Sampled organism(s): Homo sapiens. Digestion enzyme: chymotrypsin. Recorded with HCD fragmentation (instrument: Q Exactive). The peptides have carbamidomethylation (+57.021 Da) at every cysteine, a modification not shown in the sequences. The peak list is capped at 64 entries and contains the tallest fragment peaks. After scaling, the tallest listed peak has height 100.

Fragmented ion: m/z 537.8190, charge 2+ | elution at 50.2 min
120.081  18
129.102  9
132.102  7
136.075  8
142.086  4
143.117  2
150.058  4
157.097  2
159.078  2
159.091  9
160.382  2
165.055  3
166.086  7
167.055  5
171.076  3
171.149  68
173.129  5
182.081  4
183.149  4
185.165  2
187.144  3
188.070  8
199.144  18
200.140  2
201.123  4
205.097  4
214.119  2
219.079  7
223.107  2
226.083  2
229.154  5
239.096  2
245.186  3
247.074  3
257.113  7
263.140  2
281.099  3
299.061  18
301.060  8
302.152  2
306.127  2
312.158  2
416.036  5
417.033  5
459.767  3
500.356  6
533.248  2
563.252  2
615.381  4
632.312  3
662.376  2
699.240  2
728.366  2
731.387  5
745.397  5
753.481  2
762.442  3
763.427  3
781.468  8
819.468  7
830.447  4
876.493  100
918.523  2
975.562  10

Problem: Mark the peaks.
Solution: 132.102 y1 +L, 245.186 y2 +L, 500.356 y4 +RV, 615.381 y5 +D, 762.442 y6 +F, 819.468 y7 +G, 876.493 y8 +G, 975.562 y9 +V, 199.144 b2 +VV, 731.387 b7, 830.447 b8 +V, 171.149 a2, 129.102 int VG-CO, 157.097 int VG, 205.097 int GF, 214.119 int VGG, 120.081 F immonium

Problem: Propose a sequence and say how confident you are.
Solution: VVGGFDRVLL [almost certain]